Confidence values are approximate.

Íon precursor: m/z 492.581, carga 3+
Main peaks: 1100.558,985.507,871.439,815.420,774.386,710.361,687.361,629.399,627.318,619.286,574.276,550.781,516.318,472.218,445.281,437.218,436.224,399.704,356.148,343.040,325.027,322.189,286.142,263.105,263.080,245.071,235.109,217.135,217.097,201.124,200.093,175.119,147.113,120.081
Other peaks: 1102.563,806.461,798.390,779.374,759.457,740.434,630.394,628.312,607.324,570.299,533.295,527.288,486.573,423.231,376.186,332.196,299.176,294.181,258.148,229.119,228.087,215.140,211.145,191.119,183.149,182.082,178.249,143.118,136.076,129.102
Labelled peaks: 175.119 is y1+ +R; 322.189 is y2+ +F; 437.218 is y3+ +D; 574.276 is y4+ +H; 687.361 is y5+ +L; 815.420 is y6+ +Q; 1100.558 is y9+ +DGL; 550.781 is y9++; 607.324 is y10++ +I; 263.105 is b2+ +FD; 376.186 is b3+ +I; 798.390 is y6-NH3+; 399.704 is y6-NH3++; 235.109 is a2+; 286.142 is IDG internal; 299.176 is GLQ internal; 120.081 is imm. F
Sequences that fit:
  FDIDGLQLHDFR	99%
Mods: none
Molecular formula: C67H98N18O20
Protein match: Small ribosomal subunit protein uS9m (mrps-9, P34388)
Position in protein: 274-285
Species: Caenorhabditis elegans
Order taken from the database: F1-D2, D4-L6

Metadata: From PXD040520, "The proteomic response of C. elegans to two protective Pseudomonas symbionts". Organism(s): Caenorhabditis elegans. Conditions of this sample: material: whole body; genotype: wild type; treatment: Pseudomonas lurida MYb11; time: 12 h post L4 (young adult); medium: peptone-free medium plates. The peptides come from proteins digested with trypsin. MS2 spectra: HCD, acquired on Orbitrap Fusion Lumos.